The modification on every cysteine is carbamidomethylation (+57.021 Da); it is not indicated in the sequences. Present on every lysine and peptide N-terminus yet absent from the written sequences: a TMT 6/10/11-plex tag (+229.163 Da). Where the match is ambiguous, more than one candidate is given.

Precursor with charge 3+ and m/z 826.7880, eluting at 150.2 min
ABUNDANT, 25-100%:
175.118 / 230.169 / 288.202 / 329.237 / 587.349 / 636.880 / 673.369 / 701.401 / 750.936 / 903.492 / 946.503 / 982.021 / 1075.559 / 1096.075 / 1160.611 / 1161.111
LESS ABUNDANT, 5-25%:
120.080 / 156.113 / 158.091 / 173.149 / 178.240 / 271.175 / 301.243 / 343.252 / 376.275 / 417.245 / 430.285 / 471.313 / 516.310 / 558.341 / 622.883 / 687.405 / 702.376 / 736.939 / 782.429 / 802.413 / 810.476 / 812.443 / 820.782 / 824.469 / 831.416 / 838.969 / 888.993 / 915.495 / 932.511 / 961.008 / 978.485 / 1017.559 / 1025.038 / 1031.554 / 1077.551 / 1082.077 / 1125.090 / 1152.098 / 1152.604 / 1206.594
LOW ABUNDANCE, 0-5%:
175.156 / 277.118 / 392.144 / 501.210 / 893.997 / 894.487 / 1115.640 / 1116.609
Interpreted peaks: 120.08 Imm-F; 158.09 y1-NH3; 175.12 y1; 230.17 intact tag; 271.18 y2-NH3; 277.12 int FE; 288.20 y2; 301.24 a1; 329.24 b1; 392.14 int FED; 417.25 y3; 430.29 b2; 516.31 y4; 558.34 b3; 587.35 y5; 636.88 b7++; 673.37 b4; 701.40 b8++; 702.38 y6; 750.94 b9++; 782.43 y11++; 802.41 b5; 820.78 p-H2O+++; 824.47 b10++; 831.42 y7; 838.97 y12++; 888.99 b11++; 894.49 y13-H2O++; 903.49 y13++; 915.50 b6; 946.50 b12++; 961.01 y14++; 978.49 y8; 982.02 b13++; 1025.04 y15++; 1031.55 b14++; 1075.56 y16++; 1077.55 y9; 1096.08 b15++; 1206.59 y10
Best match: VTQDELKEVFEDAVEIR [99%]
Error: +0.1 ppm
Intensity explained: 78%
Bond coverage: 16 of 16
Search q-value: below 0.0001
Source protein: Nucleolin (NCL, A0ABI7ZIZ4)
Residues: 448-464
Species: Felis catus
Measured neutral mass: 2477.342 Da
Stretches of unproven order: none

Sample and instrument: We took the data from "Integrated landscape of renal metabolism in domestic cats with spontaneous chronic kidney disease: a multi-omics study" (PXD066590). The sample was prepared from Felis catus. Recorded for this sample: material: kidney cortex. The sample was digested using trypsin. Mass spectrometer: Orbitrap Fusion Lumos.